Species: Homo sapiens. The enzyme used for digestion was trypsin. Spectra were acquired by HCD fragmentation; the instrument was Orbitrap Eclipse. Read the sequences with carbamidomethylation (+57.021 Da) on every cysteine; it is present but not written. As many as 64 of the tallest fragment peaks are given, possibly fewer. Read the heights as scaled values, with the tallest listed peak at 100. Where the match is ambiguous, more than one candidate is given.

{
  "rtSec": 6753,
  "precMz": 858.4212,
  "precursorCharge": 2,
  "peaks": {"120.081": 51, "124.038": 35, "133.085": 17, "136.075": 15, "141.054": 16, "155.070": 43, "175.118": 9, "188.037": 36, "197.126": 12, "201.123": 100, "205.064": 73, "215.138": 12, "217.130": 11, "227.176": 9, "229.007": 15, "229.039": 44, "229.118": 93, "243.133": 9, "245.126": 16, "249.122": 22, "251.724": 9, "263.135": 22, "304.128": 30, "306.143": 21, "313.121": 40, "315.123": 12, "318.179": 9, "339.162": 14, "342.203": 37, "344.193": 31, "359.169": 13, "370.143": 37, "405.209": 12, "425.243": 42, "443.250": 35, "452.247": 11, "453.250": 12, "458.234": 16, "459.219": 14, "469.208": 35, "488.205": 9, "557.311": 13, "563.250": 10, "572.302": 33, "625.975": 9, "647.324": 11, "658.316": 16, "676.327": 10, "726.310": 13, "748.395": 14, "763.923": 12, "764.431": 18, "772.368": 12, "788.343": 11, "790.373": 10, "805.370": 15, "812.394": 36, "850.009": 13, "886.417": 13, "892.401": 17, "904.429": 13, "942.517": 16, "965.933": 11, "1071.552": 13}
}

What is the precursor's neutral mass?
A neutral mass of 1714.828 Da follows from (m/z − 1.00728) × 2.

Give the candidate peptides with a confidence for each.
  DILTFAENPFVVGM(ox)F	99%

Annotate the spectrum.
120.081 (imm. F), 201.123 (a2), 229.118 (b2), 249.122 (y2-CH4SO), 306.143 (y3-CH4SO), 313.121 (y2), 342.203 (b3), 344.193 (internal-PFV), 359.169 (internal-NPF), 370.143 (y3), 405.209 (y4-CH4SO), 425.243 (b4-H2O), 443.250 (b4), 469.208 (y4), 572.302 (b5-H2O), 647.324 (internal-PFVVGM(ox)), 748.395 (y7-CH4SO), 812.394 (y7), 886.417 (b8-H2O), 904.429 (b8)

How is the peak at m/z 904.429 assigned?
The peak at m/z 904.429 is assigned to b8, which represents the first 8 residues (DILTFAEN), charge 1+.

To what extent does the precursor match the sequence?
m/z (calc) = 858.4211; error = +0.1 ppm.

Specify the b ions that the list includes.
b2, b3, b4 and b8.